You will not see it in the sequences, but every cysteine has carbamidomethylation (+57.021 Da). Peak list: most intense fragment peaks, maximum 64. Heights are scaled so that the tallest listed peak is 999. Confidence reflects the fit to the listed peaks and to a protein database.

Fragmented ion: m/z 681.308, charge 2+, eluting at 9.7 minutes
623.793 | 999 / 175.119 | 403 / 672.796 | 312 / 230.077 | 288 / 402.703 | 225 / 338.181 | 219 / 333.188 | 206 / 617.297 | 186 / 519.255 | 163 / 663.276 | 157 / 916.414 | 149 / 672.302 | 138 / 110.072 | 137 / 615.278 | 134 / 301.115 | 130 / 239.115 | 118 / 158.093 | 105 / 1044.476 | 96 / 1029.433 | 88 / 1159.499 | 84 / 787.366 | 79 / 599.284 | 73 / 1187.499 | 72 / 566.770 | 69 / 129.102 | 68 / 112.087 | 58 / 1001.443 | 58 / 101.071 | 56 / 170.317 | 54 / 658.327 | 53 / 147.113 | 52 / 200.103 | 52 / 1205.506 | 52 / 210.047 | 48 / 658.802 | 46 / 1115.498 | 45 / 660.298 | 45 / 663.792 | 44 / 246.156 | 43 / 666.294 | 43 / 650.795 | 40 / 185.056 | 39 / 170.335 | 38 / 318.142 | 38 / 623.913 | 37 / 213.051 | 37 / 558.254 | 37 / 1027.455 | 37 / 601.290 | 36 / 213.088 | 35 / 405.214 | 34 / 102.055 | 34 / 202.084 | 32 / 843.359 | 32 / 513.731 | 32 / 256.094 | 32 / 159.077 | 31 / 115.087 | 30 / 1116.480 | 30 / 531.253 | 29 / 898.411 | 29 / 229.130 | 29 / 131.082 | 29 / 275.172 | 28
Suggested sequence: DNAQEERGESAR - 99%
Calculated mass: 1360.5967 Da; Backbone bonds with an ion: 9 of 11; Taxon: Caenorhabditis elegans; Precursor neutral mass: 1360.601 Da
Fragment matches: Q immonium = 101.071, E immonium = 102.055, R-NH3 immonium = 112.087, int. SA-CO = 131.082, y1-NH3 = 158.093, int. SA = 159.077, y1 = 175.119, int. AQ = 200.103, a2 = 202.084, b2-NH3 = 213.051, y2-NH3 = 229.130, b2 = 230.077, y2 = 246.156, b3 = 301.115, y3 = 333.188, y6++ = 338.181, y7++ = 402.703, y5 = 519.255, y9++ = 531.253, y10-NH3++ = 558.254, y10++ = 566.770, y11-NH3++ = 615.278, y11++ = 623.793, y6-NH3 = 658.327, parent-H2O++ = 672.302, parent-NH3++ = 672.796, y7-NH3 = 787.366, b7 = 843.359, y8-NH3 = 916.414, b9 = 1029.433, y9-NH3 = 1044.476, a11 = 1159.499, b11 = 1187.499

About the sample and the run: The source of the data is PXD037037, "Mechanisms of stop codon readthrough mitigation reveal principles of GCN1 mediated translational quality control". The study's record names Caenorhabditis elegans and Homo sapiens. Cleavage enzyme: trypsin. Instrument: Q Exactive HF (fragmentation by HCD).